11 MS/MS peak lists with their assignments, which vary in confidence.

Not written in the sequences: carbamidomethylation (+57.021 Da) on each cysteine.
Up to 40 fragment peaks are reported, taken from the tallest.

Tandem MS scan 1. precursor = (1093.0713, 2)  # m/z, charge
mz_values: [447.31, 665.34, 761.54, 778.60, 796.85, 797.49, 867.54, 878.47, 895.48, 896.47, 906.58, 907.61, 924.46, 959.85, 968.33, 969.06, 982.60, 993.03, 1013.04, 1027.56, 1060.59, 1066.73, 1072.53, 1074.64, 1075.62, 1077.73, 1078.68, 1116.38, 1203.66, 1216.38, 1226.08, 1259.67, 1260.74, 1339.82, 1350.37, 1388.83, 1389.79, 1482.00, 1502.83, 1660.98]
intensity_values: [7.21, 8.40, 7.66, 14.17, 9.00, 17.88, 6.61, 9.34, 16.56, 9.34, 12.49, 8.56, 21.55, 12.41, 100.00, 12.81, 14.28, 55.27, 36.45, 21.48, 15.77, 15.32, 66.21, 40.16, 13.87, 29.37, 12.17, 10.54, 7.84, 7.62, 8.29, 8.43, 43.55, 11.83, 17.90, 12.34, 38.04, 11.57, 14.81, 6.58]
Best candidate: ISPINGTIEGLPPVYMFGGGR(+10) (prob. 0.90)
Mass error: +0.2 ppm
From protein: Esterase-like protein (NWMN_2251, A0A0H3KA53)
Measured neutral mass: 2184.128 Da
Stretches of unproven order: I1-S2, P3-N5, G6-T7, L11-P13, Y15-R21
Explained peaks:
  665.34 b7-H2O
  778.60 b8-H2O
  797.49 y7
  878.47 y8-H2O
  896.47 y8
  982.60 b10
  993.03 y19++
  1027.56 y20-H2O++
  1077.73 b11-H2O
  1203.66 y11
  1260.74 y12
  1388.83 b14
  1389.79 y13
  1502.83 y14
  1660.98 y16

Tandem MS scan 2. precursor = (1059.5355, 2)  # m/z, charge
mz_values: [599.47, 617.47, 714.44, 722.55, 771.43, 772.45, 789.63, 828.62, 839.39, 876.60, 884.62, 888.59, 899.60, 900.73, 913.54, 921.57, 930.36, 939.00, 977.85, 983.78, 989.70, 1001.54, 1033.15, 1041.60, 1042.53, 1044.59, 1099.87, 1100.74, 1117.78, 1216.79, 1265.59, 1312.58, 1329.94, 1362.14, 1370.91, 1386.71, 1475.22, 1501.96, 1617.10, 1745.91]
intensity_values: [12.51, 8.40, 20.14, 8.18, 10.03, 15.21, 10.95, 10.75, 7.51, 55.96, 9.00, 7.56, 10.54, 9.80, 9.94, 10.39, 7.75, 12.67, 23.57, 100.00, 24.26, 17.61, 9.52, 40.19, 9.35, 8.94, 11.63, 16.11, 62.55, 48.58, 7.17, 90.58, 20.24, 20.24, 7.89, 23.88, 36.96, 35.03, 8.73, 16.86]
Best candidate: QIMEDN(deam)GLVQISDEATLLK (prob. 0.98)
Mass error: +0.1 ppm
From protein: Aspartyl/glutamyl-tRNA(Asn/Gln) amidotransferase subunit B (gatB, A6QIC7)
Measured neutral mass: 2117.056 Da
Stretches of unproven order: Q1-I2, M3-E4, N6-G7, D13-T16, L17-K19
Explained peaks:
  599.47 b5-H2O
  617.47 b5
  714.44 b6-H2O
  771.43 b7-H2O
  772.45 b7-NH3
  789.63 y7
  876.60 y8
  884.62 b8-H2O
  939.00 y17++
  989.70 y9
  1001.54 b9
  1100.74 y10-NH3
  1117.78 y10
  1216.79 y11
  1329.94 y12
  1501.96 y14
  1617.10 y15
  1745.91 b16

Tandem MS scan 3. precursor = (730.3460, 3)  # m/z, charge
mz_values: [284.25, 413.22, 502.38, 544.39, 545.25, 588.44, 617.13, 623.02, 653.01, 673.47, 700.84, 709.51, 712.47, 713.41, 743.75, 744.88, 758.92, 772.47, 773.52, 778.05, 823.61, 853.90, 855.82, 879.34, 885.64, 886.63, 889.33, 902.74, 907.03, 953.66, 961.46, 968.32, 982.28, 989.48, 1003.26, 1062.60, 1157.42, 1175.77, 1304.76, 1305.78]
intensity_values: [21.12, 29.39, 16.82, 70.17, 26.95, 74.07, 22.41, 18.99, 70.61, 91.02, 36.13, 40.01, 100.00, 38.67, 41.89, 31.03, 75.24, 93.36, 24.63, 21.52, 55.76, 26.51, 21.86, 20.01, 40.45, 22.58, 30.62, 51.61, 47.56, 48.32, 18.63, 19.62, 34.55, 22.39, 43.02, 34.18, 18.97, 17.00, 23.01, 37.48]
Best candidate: VDM(ox)VDDEELLELVEMEVR(+10) (prob. 0.90)
Mass error: +0.3 ppm
From protein: Elongation factor Tu (tuf, A6QEK0)
Measured neutral mass: 2188.016 Da
Stretches of unproven order: V1-L9
Explained peaks:
  284.25 y2
  413.22 y3
  544.39 y4
  545.25 y4 iso1
  588.44 b10++
  653.01 b11++
  673.47 y5
  709.51 b12++
  758.92 b13++
  772.47 y6
  773.52 y6 iso1
  823.61 b14++
  885.64 y7
  886.63 y7 iso1
  889.33 b15++
  953.66 b16++
  1003.26 b17++
  1062.60 b9
  1175.77 b10
  1304.76 b11

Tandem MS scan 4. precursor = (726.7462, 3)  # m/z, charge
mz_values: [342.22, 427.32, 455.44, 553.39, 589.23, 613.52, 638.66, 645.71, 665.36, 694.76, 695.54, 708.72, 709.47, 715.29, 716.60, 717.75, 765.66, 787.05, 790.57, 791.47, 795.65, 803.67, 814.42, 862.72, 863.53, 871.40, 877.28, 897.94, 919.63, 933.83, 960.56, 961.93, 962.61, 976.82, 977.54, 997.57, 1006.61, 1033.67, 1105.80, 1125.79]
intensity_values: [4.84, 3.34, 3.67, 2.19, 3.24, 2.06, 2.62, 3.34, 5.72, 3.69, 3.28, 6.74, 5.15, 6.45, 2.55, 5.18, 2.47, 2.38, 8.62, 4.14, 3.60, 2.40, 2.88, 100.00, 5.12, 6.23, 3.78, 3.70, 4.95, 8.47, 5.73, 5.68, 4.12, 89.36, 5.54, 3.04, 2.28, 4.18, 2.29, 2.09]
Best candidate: IK(+8)ENSDVLVVIGIGGSYLGAR(+10) (prob. 0.99)
Mass error: -0.3 ppm
From protein: Glucose-6-phosphate isomerase (pgi, A6QFH3)
Measured neutral mass: 2177.217 Da
Stretches of unproven order: I1-V9, G12-I13, G14-S16, Y17-L18, G19-A20
Explained peaks:
  553.39 b10++
  589.23 y5
  790.57 y8
  791.47 y8 iso1
  795.65 b16++
  933.83 b18++
  960.56 y10
  997.57 b20++
  1006.61 b9
  1105.80 b10

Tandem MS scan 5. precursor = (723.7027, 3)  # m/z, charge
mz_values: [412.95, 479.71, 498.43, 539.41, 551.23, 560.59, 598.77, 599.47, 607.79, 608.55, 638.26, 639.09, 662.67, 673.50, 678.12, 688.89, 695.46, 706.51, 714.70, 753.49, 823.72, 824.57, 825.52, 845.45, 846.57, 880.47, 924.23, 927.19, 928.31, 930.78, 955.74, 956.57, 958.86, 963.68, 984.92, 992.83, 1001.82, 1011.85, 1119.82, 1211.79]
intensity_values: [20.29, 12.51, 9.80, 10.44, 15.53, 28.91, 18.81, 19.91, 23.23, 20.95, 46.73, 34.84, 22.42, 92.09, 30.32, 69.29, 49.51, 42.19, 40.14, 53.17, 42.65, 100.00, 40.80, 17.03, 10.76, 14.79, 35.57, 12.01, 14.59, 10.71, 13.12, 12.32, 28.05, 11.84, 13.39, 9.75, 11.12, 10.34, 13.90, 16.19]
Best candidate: ADK(+8)SNPSHIGAQMPGSVTEVK(+8) (prob. 0.90)
Mass error: -0.2 ppm
From protein: Pyruvate carboxylase (pycA, A0A0H3JRU9)
Measured neutral mass: 2168.086 Da
Stretches of unproven order: A1-K3, P6-H8, G10-Q12, P14-E19, V20-K21
Explained peaks:
  412.95 y8++
  479.71 b9++
  607.79 b12++
  673.50 b13++
  823.72 y16++
  824.57 y8
  825.52 y8 iso1
  845.45 b8
  846.57 b8 iso1
  880.47 y17++
  924.23 y18++
  955.74 y9
  958.86 b19++
  1211.79 y12

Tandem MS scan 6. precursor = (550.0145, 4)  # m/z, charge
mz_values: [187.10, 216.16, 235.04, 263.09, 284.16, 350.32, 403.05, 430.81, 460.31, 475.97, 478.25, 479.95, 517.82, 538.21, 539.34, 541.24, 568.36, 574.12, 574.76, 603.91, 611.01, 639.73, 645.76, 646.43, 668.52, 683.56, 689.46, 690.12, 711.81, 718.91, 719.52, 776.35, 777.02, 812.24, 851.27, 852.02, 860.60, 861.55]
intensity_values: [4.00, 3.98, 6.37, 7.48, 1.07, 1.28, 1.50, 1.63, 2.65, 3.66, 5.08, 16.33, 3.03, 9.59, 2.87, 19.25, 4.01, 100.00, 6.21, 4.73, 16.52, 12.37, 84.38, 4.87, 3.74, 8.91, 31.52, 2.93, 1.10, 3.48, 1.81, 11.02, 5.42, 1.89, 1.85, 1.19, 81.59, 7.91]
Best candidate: MMSQPADTEEGR(+10)IEQYK(+8)R(+10) (prob. 0.99)
Mass error: -0.4 ppm
From protein: Uncharacterized hydrolase SAV2581 (SAV2581, Q99R57)
Measured neutral mass: 2196.029 Da
Stretches of unproven order: S3-Q4, P5-A6, E10-R18
Explained peaks:
  235.04 a2
  263.09 b2
  460.31 b4-H2O
  478.25 b4
  479.95 y11+++
  574.12 y14+++
  603.91 y9++
  611.01 y15-H2O+++ or y15-NH3+++
  639.73 y16-H2O+++
  645.76 y16+++
  646.43 b6
  668.52 y10++
  683.56 y17-H2O+++
  689.46 y17+++
  718.91 y11++
  776.35 y12++
  860.60 y14++

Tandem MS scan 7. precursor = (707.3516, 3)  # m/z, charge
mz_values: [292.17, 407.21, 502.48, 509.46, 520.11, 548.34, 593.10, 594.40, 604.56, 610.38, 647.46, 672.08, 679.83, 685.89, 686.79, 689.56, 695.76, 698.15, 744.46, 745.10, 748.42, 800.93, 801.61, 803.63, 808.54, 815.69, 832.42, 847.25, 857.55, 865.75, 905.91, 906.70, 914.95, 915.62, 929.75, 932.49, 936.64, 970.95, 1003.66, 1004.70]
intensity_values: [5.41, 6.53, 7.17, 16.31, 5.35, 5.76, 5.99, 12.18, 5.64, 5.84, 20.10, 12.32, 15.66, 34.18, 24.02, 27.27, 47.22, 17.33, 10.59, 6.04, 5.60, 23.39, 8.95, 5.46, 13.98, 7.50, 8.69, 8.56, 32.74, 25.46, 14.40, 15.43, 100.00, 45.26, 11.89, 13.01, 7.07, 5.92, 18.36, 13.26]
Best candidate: YQDLLDK(+8)YHQTFQNYK(+8) (prob. 0.90)
Mass error: -0.7 ppm
From protein: DNA repair protein RecN (recN, A0A0H3KCW4)
Measured neutral mass: 2119.033 Da
Stretches of unproven order: Y1-Q2, K7-H9, T11-K16
Explained peaks:
  292.17 b2
  407.21 b3
  520.11 b4
  593.10 b9++
  744.46 y11++
  748.42 b6
  800.93 y12++
  808.54 y6
  857.55 y13++
  905.91 y14-H2O++
  914.95 y14++
  936.64 y7

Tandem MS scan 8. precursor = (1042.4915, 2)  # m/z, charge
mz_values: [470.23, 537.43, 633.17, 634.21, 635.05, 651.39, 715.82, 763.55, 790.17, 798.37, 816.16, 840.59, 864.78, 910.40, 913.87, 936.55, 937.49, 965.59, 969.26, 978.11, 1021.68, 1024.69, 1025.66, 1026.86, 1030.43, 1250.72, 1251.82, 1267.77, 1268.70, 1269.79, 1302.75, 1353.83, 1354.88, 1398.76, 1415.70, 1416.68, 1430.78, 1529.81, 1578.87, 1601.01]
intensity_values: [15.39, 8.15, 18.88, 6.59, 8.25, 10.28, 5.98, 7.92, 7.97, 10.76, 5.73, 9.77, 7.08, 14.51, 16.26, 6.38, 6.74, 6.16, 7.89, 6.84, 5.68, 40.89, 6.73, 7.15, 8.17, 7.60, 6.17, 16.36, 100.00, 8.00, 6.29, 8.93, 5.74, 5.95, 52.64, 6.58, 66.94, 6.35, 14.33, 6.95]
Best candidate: EQFTYFPNFFHQTGQGK(+8) (prob. 0.99)
Mass error: +0.3 ppm
From protein: Lipoteichoic acid synthase (ltaS, Q99VQ4)
Measured neutral mass: 2082.968 Da
Stretches of unproven order: Q2-F3, P7-F9, H11-G16
Explained peaks:
  635.05 y11++
  651.39 b5-H2O
  763.55 y7
  790.17 y13++
  798.37 b6-H2O
  840.59 y14++
  910.40 y8
  913.87 y15++ or b7
  965.59 b16++
  969.26 y16-H2O++
  978.11 y16++
  1250.72 y11-H2O
  1268.70 y11
  1269.79 y11 iso1
  1398.76 y12-NH3
  1415.70 y12
  1416.68 y12 iso1
  1430.78 a11
  1578.87 y13

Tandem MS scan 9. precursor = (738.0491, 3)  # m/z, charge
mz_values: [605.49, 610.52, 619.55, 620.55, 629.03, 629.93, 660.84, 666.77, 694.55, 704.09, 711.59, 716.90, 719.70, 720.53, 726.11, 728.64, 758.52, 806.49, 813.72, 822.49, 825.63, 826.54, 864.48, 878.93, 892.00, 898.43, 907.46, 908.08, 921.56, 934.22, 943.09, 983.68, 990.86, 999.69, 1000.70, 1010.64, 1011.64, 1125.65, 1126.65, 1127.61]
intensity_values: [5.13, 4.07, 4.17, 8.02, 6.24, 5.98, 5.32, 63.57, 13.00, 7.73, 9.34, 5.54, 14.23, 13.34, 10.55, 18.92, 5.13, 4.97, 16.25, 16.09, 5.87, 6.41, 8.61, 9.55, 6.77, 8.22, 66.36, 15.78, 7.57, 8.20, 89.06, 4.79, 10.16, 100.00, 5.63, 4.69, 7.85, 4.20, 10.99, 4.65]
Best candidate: TLLAGLQQN(deam)HTLDFQEQVR (prob. 0.70); alternatively TLLAGLQQ(deam)NHTLDFQEQVR (prob. 0.15); alternatively TLLAGLQ(deam)QNHTLDFQEQVR (prob. 0.05)
Positional isomers that this scan does not fully resolve.
From protein: Uncharacterized protein SAV0968 (SAV0968, Q99VC2)
Measured neutral mass: 2211.125 Da
Explained peaks (first sequence):
  666.77 y17+++
  694.55 y11++
  704.09 b13++
  758.52 y12++
  806.49 y6
  822.49 y13++
  825.63 b8
  878.93 y14++
  898.43 y15-H2O++
  907.46 y15++
  921.56 y7
  943.09 y16++
  999.69 y17++

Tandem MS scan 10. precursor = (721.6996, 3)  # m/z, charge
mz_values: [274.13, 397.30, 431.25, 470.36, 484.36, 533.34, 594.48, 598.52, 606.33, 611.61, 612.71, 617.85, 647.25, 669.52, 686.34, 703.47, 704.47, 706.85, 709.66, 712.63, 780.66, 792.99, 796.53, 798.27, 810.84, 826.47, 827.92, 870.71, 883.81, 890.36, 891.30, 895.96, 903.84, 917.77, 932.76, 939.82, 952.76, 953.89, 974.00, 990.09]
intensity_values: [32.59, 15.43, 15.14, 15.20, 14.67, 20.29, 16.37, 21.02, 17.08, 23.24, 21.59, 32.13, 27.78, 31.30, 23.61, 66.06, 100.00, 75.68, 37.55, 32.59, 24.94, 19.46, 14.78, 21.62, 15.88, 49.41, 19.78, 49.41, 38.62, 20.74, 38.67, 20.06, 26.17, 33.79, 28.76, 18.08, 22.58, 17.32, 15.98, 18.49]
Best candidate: SELPAEINEQLIVEYYSR(+10) (prob. 0.65)
Measured neutral mass: 2162.077 Da
Explained peaks:
  470.36 y7++ or a5
  598.52 y4
  669.52 b12++
  712.63 y11++
  826.47 y6
  917.77 y15++
  974.00 y16++
  990.09 b17++

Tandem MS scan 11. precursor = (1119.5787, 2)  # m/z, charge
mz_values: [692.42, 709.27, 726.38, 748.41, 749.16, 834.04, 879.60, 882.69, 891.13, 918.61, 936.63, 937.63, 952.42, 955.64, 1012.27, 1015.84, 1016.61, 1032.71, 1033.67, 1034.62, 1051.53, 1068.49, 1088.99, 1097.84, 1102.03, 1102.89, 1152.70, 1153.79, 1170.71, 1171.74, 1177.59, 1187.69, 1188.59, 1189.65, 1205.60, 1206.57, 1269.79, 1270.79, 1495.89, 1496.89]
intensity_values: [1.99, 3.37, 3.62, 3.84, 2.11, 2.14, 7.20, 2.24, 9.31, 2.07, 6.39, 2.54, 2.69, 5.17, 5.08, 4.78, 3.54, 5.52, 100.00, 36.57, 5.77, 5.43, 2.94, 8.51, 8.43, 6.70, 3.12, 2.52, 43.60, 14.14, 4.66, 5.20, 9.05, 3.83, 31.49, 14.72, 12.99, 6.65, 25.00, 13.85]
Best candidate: TNLENGNPEVHPGPTLLNVGR(+10) (prob. 0.99)
Mass error: +0.0 ppm
From protein: 6-phosphogluconate dehydrogenase, decarboxylating (NWMN_2201, A0A0H3KID5)
Measured neutral mass: 2237.143 Da
Stretches of unproven order: T1-N2, G6-N7, P8-E9, P14-R21
Explained peaks:
  726.38 b7-NH3
  748.41 y14++
  834.04 y16++
  879.60 y8
  891.13 y17++
  918.61 y9-H2O
  936.63 y9
  937.63 y9 iso1
  952.42 b9-NH3
  955.64 y18++
  1012.27 y19++
  1033.67 y10
  1034.62 y10 iso1
  1051.53 b10-NH3
  1068.49 b10
  1152.70 y11-H2O
  1153.79 y11-H2O iso1
  1170.71 y11
  1171.74 y11 iso1
  1177.59 a11
  1187.69 b11-H2O
  1188.59 b11-NH3
  1189.65 b11-NH3 iso1
  1205.60 b11
  1206.57 b11 iso1
  1269.79 y12
  1270.79 y12 iso1
  1495.89 y14
  1496.89 y14 iso1

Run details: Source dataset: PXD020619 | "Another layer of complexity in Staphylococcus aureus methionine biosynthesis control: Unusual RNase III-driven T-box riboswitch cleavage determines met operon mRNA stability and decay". The sample is from Staphylococcus aureus subsp. aureus str. Newman. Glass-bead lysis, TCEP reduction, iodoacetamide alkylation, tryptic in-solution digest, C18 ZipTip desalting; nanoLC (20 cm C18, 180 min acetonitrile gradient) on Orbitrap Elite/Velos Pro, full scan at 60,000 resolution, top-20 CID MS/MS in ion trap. The protease here was trypsin. Low-resolution MS/MS; allow 0.5 m/z on fragment masses.